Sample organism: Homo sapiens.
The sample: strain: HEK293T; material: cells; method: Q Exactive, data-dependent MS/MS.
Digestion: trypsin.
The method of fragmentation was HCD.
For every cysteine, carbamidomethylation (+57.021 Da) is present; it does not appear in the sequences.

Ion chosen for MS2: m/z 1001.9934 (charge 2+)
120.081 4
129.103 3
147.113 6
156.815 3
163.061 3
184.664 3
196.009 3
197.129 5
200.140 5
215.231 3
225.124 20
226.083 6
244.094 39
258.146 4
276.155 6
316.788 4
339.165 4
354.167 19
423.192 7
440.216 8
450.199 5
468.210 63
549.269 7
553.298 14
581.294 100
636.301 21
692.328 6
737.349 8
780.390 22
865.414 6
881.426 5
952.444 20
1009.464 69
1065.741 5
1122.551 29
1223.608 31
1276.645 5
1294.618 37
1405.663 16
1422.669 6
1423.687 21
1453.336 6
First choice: (-17.03)-QIENLQATLGSQTSSWEK (confidence 99%)
Modifications: cyclisation to pyroglutamate on the N-terminus
Formula: C86H135N23O32
Calculated monoisotopic mass: 2001.9643 Da
Source protein: TATA element modulatory factor (TMF1, P82094)
Residues: 774-791
Protein's organism: Homo sapiens
Residues the ladder does not order: Q1-I2, S15-W16
Ion assignments: 129.103 -> y1-H2O | 147.113 -> y1 | 197.129 -> a2 | 225.124 -> b2 | 226.083 -> internal EN-H2O | 244.094 -> internal EN | 258.146 -> y2-H2O | 276.155 -> y2 | 354.167 -> b3 | 440.216 -> a4 | 450.199 -> b4-H2O | 468.210 -> b4 | 549.269 -> y4 | 553.298 -> a5 | 581.294 -> b5 | 636.301 -> y5 | 692.328 -> b6-NH3 | 737.349 -> y6 | 780.390 -> b7 | 865.414 -> y7 | 952.444 -> y8 | 1009.464 -> y9 | 1122.551 -> y10 | 1223.608 -> y11 | 1294.618 -> y12 | 1405.663 -> y13-NH3